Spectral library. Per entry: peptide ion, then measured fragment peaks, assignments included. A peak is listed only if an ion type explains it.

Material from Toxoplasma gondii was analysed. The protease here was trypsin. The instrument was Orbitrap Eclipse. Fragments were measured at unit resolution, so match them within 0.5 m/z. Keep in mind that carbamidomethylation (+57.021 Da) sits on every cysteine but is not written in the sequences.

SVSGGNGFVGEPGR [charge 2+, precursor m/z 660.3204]
    159.1|100 = a2
    175.1|18 = y1
    187.1|43 = b2
    274.2|12 = b3
    312.2|13 = y3-NH3
    329.2|88 = y3
    458.3|16 = y4
    502.2|16 = b6
    515.3|85 = y5
    516.3|12 = y5 isotope
    541.3|9 = b7-H2O
    596.4|45 = y6-H2O
    614.4|72 = y6
    615.4|24 = y6 isotope
    761.5|21 = y7
    762.5|11 = y7 isotope
    787.3|10 = b9-H2O
    801.6|7 = y8-NH3
    818.5|47 = y8
    819.5|19 = y8 isotope
    932.6|19 = y9
    933.6|7 = y9 isotope
    989.5|21 = y10
    990.5|11 = y10 isotope
    1046.6|31 = y11
    1047.6|13 = y11 isotope
    1115.6|8 = y12-H2O
    1133.7|89 = y12
    1134.6|51 = y12 isotope
Reliability: 99%

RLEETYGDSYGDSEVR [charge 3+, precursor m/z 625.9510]
    129.1|10 = a1
    136.1|71 = imm(Y)
    157.1|6 = y1-H2O
    175.1|16 = y1
    257.2|6 = y2-NH3
    274.2|17 = y2
    403.2|6 = y3
    490.3|31 = y4
    491.3|7 = y4 isotope
    528.3|12 = b4
    529.4|5 = b4 isotope
    605.4|19 = y5
    611.4|12 = b5-H2O
    629.3|37 = b5
    630.4|13 = b5 isotope
    662.4|100 = y6
    663.4|23 = y6 isotope
    792.5|22 = b6
    793.5|9 = b6 isotope
    825.5|27 = y7
    826.5|6 = y7 isotope
    849.5|15 = b7
    912.5|11 = y8
    964.6|32 = b8
    965.5|13 = b8 isotope
    1033.6|18 = b9-H2O
    1034.5|9 = b9-H2O isotope
    1051.5|27 = b9
    1052.5|12 = b9 isotope
    1084.5|8 = y10
Reliability: 99%